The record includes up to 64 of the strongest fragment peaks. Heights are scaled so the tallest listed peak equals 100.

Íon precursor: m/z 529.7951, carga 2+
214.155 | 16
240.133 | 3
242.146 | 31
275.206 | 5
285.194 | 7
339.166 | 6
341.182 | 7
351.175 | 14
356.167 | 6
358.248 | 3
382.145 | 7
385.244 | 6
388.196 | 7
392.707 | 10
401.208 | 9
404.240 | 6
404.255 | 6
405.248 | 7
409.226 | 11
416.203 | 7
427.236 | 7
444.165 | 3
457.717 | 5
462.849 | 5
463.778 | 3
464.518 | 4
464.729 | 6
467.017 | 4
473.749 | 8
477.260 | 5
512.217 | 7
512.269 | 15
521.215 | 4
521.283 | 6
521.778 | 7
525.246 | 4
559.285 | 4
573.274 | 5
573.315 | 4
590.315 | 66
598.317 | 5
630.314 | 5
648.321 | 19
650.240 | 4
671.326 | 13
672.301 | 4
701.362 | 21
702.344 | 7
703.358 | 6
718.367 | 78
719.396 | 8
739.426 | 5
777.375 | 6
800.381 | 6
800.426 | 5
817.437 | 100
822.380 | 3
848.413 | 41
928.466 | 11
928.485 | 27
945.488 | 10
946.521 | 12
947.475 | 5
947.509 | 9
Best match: LQVQGEEKK
Confidence: 99%
Runners-up: n/a
PTMs: none
Calculated monoisotopic mass: 1057.5768 Da
Intensity explained: 49%
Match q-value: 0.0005
From protein: Delta(24(24(1)))-sterol reductase ERG4 (ERG4, P25340)
Location: 9-17
Organism: Saccharomyces cerevisiae
Neutral mass: 1057.576 Da
Stretches of unproven order: G5-E6
Ion assignments: a2 at 214.155; b2 at 242.146; y2 at 275.206; y6-17^2 at 351.175; y3 at 404.255; y7^2 at 409.226; y8-17^2 at 464.729; precursor-17^2 at 521.283; y5-17 at 573.274; y5 at 590.315; y6 at 718.367; y7-17 at 800.426; y7 at 817.437; y8-17 at 928.466; y8 at 945.488

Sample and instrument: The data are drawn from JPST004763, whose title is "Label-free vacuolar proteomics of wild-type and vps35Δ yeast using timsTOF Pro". Species of origin: Saccharomyces cerevisiae. Conditions of this sample: strain: BY4741; material: isolated vacuoles; genotype: vps35 deletion; time: stationary phase. Protease for the digest: trypsin. The instrument was timsTOF Pro.